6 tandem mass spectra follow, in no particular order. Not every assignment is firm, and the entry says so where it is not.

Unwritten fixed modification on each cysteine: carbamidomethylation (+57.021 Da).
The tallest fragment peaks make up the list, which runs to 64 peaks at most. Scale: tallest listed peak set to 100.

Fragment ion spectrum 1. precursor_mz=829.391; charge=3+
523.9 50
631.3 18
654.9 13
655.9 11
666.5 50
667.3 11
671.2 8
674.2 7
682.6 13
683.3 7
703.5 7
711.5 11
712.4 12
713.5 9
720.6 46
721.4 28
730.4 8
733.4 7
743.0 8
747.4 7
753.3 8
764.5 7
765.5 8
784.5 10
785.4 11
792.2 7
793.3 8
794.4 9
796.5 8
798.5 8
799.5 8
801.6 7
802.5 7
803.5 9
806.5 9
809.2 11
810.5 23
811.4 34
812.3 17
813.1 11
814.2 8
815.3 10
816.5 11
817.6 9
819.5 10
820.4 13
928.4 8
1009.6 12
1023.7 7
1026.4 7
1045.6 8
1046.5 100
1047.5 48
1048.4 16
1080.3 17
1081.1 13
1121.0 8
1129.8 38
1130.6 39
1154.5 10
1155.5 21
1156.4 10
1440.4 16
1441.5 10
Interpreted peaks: y(6) at 733.4, y(7) +S at 820.4, y(9) +PE at 1046.5, y(9)++ at 523.9, y(12)++ +PGM at 666.5, y(19)++ at 1080.3, y(20)++ +V at 1129.8, b(9) at 1026.4, b(10) +E at 1155.5, b(13) +PGM at 1440.4, y(7)-H2O at 802.5, b(13)++ or y(19)+++ at 720.6, y(9) 13C at 1047.5, b(10) 13C at 1156.4, b(13) 13C at 1441.5
ID: N(deam)IVDGNHQM(ox)EPGMPESFNVLLK
Estimated probability: 30%
Alternative assignments: NIVDGN(deam)HQM(ox)EPGMPESFNVLLK (20%); NIVDGNHQ(deam)M(ox)EPGMPESFNVLLK (20%); N(deam)IVDGNH(ox)QMEPGMPESFNVLLK (10%); another sequence or form (20%)
The site of the modification is ambiguous.

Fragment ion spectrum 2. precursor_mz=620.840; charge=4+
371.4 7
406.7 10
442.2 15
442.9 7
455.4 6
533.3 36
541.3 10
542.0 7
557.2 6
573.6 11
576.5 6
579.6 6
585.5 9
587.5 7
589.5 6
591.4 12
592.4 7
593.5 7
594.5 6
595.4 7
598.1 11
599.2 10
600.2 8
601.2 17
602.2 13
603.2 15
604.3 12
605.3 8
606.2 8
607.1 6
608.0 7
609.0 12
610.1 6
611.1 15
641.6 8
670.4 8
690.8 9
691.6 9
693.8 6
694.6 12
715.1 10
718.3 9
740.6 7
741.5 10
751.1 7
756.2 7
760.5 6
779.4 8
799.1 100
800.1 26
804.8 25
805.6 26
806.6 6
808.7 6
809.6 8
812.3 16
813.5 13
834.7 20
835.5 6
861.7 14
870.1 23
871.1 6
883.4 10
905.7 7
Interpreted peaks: y(14)++ at 715.1, y(16)++ +PA at 799.1, y(16)+++ at 533.3, y(18)++ +AA at 870.1, y(19)++ +A at 905.7, b(9) at 670.4, b(11) +AA at 812.3, b(12) +A at 883.4, b(20)-H2O++ at 805.6, b(10) or y(15)-H2O++ at 741.5
ID: SGALAAGAAAAAPAFSLATGGAPRPQVK with an M+1 precursor
Estimated probability: 85%
Alternative assignments: another sequence or form (15%)
Bonds covered: 5 of 27

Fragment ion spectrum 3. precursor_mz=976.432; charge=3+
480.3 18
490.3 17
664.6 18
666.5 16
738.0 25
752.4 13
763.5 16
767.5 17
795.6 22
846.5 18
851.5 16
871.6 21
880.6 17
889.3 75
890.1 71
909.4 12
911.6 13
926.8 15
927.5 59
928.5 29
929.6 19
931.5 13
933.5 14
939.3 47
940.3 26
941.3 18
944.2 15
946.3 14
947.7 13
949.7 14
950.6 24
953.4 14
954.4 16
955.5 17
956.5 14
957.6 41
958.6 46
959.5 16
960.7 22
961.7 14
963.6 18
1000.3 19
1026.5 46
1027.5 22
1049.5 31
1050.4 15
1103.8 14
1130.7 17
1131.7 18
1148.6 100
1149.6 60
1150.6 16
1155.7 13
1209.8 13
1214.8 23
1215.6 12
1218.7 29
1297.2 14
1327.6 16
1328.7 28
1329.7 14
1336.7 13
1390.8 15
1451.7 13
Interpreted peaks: y(4) at 480.3, y(6) +SV at 666.5, y(7) +T at 767.5, y(8) +C at 927.5, y(9) +V at 1026.5, y(10) +E at 1155.7, y(12) +N(deam)G at 1327.6, y(13)++ +F at 738.0, y(14)++ +D at 795.6, y(16)++ +ST at 889.3, y(17)++ +V at 939.3, y(20)++ +DDV at 1103.8, y(22)++ +TE at 1218.7, y(24)++ +GY at 1328.7, b(21)++ at 1131.7, y(8)-H2O at 909.4, y(8) 13C at 928.5, y(9) 13C at 1027.5
ID: GTLGYTEDDVVSTDFN(deam)GEVCTSVFDAK
Estimated probability: 85%
Alternative assignments: GTLGYTEDDVVSTDFNGEVCTSVFDAK with an M+1 precursor (10%)
The 1 Da shift has two readings: isotope or deamidation.
Bonds covered: 14 of 26

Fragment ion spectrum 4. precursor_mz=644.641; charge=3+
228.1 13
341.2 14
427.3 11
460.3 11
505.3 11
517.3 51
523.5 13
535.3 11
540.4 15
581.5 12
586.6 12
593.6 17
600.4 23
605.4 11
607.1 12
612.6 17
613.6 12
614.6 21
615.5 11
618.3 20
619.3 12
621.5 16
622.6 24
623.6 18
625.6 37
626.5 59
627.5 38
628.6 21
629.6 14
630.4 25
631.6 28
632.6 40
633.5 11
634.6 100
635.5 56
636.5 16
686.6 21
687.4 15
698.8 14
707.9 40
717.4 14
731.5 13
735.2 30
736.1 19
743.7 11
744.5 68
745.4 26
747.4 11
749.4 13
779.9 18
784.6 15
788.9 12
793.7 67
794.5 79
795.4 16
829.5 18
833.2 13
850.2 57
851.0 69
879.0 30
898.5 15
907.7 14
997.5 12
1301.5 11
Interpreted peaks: y(4) at 460.3, y(5) +G at 517.3, y(6) +L at 630.4, y(13)++ at 631.6, y(17)++ at 788.9, b(15) at 1301.5, b(16)++ +L at 707.9, b(18)++ +GD at 793.7, b(20)++ +AV at 879.0, b(16)-H2O++ at 698.8, b(19)++ or y(8)-NH3 at 829.5
ID: AGLINSGGADGGDTDLGDAVR with an M+1 precursor
Estimated probability: 90%
Alternative assignments: none found
Bonds covered: 7 of 20

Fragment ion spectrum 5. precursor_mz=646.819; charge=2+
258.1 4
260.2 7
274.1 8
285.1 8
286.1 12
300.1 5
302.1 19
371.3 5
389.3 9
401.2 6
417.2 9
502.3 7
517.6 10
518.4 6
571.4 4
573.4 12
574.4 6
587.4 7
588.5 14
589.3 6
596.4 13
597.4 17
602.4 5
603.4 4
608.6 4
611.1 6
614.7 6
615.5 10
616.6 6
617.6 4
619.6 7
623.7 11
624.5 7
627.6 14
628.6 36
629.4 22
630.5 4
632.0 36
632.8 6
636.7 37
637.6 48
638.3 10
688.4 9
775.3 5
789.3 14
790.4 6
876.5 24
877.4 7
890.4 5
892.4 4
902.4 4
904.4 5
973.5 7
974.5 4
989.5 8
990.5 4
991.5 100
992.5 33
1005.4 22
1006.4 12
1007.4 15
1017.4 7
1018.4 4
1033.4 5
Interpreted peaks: y(2) +LK at 260.2, y(3) +E at 389.3, y(4) +L at 502.3, y(5) +A at 573.4, y(6) +D at 688.4, y(7) +T at 789.3, y(8) +S at 876.5, y(9) +D at 991.5, y(10)++ +W(ox) at 597.4, b(2) +VW(ox) at 302.1, b(3) +D at 417.2, b(8) at 904.4, b(9) +E at 1033.4, y(3)-H2O at 371.3, y(9)-H2O at 973.5, y(10)-H2O++ at 588.5, a(2) at 274.1, a(9) at 1005.4, prec-H2O++ at 637.6, y(7) 13C at 790.4, y(8) 13C at 877.4, y(9) 13C at 992.5
ID: VW(ox)DSTDALELK
Estimated probability: 75%
Alternative assignments: another sequence or form (25%)

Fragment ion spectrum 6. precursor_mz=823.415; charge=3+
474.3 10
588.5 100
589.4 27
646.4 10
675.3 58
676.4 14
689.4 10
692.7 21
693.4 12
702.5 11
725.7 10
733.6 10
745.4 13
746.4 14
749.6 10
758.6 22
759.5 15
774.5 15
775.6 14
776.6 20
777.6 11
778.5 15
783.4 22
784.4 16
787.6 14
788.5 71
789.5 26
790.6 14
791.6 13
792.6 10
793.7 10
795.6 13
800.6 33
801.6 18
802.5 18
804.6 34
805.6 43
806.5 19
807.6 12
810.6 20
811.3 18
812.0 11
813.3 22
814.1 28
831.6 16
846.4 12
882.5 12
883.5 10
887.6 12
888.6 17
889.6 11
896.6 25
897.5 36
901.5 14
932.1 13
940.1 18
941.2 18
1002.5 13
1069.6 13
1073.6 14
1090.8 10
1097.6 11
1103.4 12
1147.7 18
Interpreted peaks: y(4) at 474.3, y(5) +N at 588.5, y(6) +S at 675.3, y(7) +L at 788.5, y(8) +I at 901.5, y(9) +T at 1002.5, y(10) +A at 1073.6, b(18)++ at 897.5, b(19)++ +S at 941.2, b(23)++ at 1147.7, y(5) 13C at 589.4, y(6) 13C at 676.4, y(7) 13C at 789.5
ID: ANYSNP(ox)PAHGASIVATILSNDALR
Estimated probability: 25%
Alternative assignments: ANYSNPP(ox)AHGASIVATILSNDALR (5%); another sequence or form (70%)
The site of the modification is ambiguous.

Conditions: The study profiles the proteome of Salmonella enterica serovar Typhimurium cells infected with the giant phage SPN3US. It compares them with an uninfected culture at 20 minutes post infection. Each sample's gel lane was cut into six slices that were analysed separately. Digestion of the proteins employed trypsin. What were the spectra measured on? LTQ Orbitrap Velos. Fragment tolerance: 0.5 m/z.